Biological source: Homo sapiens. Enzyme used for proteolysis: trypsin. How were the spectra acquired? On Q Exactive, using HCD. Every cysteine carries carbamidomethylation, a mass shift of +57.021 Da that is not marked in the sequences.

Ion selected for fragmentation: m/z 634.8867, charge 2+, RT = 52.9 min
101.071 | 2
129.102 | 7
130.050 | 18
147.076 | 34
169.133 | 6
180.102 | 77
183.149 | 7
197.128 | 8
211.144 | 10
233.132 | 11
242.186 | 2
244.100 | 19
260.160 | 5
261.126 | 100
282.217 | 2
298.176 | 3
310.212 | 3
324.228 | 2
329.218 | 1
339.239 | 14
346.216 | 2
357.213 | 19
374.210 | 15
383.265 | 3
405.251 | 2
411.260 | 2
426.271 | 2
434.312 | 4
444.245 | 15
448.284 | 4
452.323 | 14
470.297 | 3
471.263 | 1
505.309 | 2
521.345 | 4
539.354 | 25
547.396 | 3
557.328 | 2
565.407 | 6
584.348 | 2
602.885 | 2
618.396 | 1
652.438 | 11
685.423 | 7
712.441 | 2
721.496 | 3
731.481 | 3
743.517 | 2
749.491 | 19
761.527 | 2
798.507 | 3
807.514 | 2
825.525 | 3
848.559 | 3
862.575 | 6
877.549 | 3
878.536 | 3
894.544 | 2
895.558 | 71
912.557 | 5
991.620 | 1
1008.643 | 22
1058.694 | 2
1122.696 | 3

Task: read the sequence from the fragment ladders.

The precursor at m/z 634.8867 with charge 2+ has a neutral mass of 1267.759 Da.

Beginning at water plus a proton (19.018), read the y ions from the C-terminus:
y1 147.076: +128.058 = Q
y2 260.160: +113.084 = L/I
y3 357.213: +97.053 = P
y4 444.245: +87.032 = S
y5 557.328: +113.083 = L/I
y6 685.423: +128.095 = K
y7 798.507: +113.084 = L/I
y8 895.558: +97.051 = P
y9 1008.643: +113.085 = L/I
The last y ion falls 260.12 short of MH+, which corresponds to a gap that could be L/I + M(+15.99), or P + Y

Series: b; read from: N-terminus; start: a proton (1.007):
b2 261.126: +260.119 = a gap that could be L/I + M(+15.99), or P + Y
b3 374.210: +113.084 = L/I
b4 471.263: +97.053 = P
b5 584.348: +113.085 = L/I
b6 712.441: +128.093 = K
b7 825.525: +113.084 = L/I
b8 912.557: +87.032 = S
b10 1122.696: +210.139 = a gap that could be L/I + P
(MH+ - H2O) less the final b ion: 128.06 = Q

Sequence with mass gaps: [260.119 Da]LPLKLSPLQ. Leu and Ile weigh the same, so both are written L.

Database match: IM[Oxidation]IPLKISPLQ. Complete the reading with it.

260.119 = IM[Oxidation] (calculated 260.119)
The whole peptide comes to 1267.757 Da, against 1267.759 measured.

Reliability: 0.99
Peak assignments: 147.076 = y1, 260.160 = y2, 357.213 = y3, 444.245 = y4, 557.328 = y5, 685.423 = y6, 798.507 = y7, 895.558 = y8, 448.284 = y8++, 1008.643 = y9, 261.126 = b2, 374.210 = b3, 471.263 = b4, 584.348 = b5, 712.441 = b6, 825.525 = b7, 912.557 = b8, 505.309 = b9++, 1122.696 = b10, 130.050 = y1-NH3, 877.549 = y8-H2O, 878.536 = y8-NH3, 197.128 = b2-CH4SO, 310.212 = b3-CH4SO, 761.527 = b7-CH4SO, 807.514 = b7-H2O, 848.559 = b8-CH4SO, 894.544 = b8-H2O, 1058.694 = b10-CH4SO, 233.132 = a2, 346.216 = a3, 602.885 = prec-CH4SO++, 183.149 = int. IP-CO, 211.144 = int. IP, 242.186 = int. LK, 298.176 = int. ISP, 324.228 = int. IPL, 329.218 = int. KIS, 339.239 = int. PLK, 411.260 = int. ISPL, 426.271 = int. KISP, 452.323 = int. IPLK, 539.354 = int. PLKIS, 101.071 = imm(Q)